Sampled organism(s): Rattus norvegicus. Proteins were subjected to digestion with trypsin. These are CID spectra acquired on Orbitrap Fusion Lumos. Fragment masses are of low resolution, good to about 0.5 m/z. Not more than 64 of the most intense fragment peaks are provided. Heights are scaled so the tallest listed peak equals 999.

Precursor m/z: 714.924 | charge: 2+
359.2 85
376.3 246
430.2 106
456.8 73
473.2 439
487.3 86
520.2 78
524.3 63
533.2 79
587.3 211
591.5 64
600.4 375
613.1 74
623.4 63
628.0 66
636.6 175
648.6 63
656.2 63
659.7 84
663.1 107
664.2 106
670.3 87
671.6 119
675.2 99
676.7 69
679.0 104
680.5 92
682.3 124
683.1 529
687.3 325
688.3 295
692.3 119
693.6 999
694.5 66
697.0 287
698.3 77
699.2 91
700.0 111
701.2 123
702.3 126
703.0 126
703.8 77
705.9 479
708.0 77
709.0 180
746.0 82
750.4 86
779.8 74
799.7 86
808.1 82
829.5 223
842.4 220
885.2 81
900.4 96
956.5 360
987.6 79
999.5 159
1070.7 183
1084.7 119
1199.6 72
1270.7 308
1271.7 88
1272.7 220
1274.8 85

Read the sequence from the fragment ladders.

Since the precursor at m/z 714.924 has charge 2+, its neutral mass is 1427.833 Da.

Start at 19.018 (water plus a proton) and follow the y series from the C-terminus:
y1 376.3: +357.3 = K(+229.16)
y2 473.2: +96.9 = P
y3 587.3: +114.1 = N
y5 829.5: +242.2 = tentatively E + L/I, or N + Q, order unknown
y7 999.5: +170.0 = tentatively A + V, or G + L/I, order unknown
y8 1070.7: +71.2 = A
Difference between MH+ and the last y ion: 358.1 = E with the terminal +229.16

From a start of one proton (1.007), the b ions read from the N-terminal end:
b1 359.2: +358.2 = E with the terminal +229.16
b2 430.2: +71.0 = A
b3 487.3: +57.1 = G
b4 600.4: +113.1 = L/I
b6 842.4: +242.0 = tentatively E + L/I, or N + Q, order unknown
b7 956.5: +114.1 = N
Spacing between the final b ion and MH+ minus water: 454.3 = tentatively K(+229.16) + P, order unknown

Partial sequence: [TMT6plex]-EAGL{242.0}NPK[TMT6plex]. Read L as L or I.

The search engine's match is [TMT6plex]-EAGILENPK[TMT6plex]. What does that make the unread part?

LE weighs 242.127, for the gap of 242.0.
Total: 1427.839 Da calculated, 1427.833 Da from the precursor.

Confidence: almost certain
Peak annotations: {"b1": 359.2, "y1": 376.3, "b2": 430.2, "y2": 473.2, "b3": 487.3, "y3": 587.3, "b4": 600.4, "y4-H2O": 698.3, "parent-H2O 2+": 705.9, "y5": 829.5, "b6": 842.4, "b7": 956.5, "y7": 999.5, "y8": 1070.7}